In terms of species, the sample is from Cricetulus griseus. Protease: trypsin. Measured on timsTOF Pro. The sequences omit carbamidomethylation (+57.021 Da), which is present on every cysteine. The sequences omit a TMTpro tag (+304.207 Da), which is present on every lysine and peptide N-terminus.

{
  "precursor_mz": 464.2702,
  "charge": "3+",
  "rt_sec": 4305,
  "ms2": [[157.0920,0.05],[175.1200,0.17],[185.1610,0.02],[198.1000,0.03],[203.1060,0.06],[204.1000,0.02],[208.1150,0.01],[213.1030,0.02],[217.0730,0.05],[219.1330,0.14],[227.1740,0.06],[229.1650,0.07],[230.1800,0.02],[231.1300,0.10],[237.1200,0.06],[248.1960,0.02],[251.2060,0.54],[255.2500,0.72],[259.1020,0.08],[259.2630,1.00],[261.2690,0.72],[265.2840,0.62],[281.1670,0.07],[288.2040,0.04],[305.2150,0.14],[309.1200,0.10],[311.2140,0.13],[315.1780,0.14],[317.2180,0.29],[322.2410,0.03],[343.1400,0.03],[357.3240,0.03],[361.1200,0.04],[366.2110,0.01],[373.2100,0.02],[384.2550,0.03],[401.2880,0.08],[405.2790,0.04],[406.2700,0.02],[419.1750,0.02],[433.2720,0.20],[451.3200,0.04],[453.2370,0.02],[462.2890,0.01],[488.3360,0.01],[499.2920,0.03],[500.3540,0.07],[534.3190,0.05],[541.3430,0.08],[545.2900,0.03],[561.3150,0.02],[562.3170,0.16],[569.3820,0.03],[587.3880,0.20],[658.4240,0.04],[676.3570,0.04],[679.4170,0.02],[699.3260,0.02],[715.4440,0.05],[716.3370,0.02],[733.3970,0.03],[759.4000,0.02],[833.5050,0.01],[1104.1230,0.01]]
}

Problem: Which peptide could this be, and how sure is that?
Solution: QENGASVILR [secure, 99%]

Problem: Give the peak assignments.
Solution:
y1: 175.1200
y2: 288.2040
cleaved tag: 305.2150
y3-NH3: 384.2550
y3: 401.2880
a1: 405.2790
b1: 433.2720
y4: 500.3540
a2: 534.3190
b2-NH3: 545.2900
b2: 562.3170
y5-H2O: 569.3820
y5: 587.3880
y6: 658.4240
b3: 676.3570
y7: 715.4440

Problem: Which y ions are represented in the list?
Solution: y1, y2, y3, y4, y5, y6 and y7.